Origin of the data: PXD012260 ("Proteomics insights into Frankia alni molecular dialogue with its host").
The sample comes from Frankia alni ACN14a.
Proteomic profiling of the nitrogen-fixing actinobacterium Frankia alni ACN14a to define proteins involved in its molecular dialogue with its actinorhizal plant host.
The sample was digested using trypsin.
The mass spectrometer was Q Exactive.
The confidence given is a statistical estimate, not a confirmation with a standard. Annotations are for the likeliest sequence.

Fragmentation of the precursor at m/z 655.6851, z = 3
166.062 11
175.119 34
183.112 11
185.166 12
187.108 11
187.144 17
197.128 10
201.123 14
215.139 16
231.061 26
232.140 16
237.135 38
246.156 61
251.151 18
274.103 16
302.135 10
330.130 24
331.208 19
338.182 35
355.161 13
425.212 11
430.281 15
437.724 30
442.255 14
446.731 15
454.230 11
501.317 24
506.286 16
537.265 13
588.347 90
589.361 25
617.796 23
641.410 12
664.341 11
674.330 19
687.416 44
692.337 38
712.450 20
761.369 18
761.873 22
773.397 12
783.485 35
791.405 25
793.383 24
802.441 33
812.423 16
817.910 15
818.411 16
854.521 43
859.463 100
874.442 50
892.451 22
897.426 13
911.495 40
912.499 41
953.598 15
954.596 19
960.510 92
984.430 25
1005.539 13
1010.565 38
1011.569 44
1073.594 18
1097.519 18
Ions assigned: y(1) (175.119), y(2) (232.140), y(3) (331.208), y(4) (430.281), y(5) (501.317), y(6) (588.347), y(7) (687.416), y(8) (802.441), y(9) (859.463), y(10) (960.510), y(11) (1073.594), b(2) (237.135), b(3) (338.182), b(7) (692.337), b(8) (791.405), b(9) (892.451), b(9) 2+ (446.731), b(10) (1005.539), b(7)-H2O (674.330), b(8)-H2O (773.397), b(9)-H2O (874.442), b(9)-H2O 2+ (437.724), a(7) (664.341), internal-VT-H2O (183.112), internal-VS (187.108), internal-TL-CO (187.144), internal-TL-H2O (197.128), internal-VT (201.123), internal-TL (215.139), internal-TGD (274.103), internal-DVS (302.135), internal-PAGE (355.161), internal-PAGEV (454.230)
Interpretation: VHTPAGEVTLTGDVSAVVGR, near certain
Modified residues: none
Precursor mass error: +0.4 ppm
Bond coverage: 15 of 19
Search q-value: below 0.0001
Source protein: ABC transporter ATP-binding protein putative membrane protein (FRAAL1896, Q0RPI5)
Measured neutral mass: 1964.033 Da
Residues the ladder does not order: V1-H2, P4-E7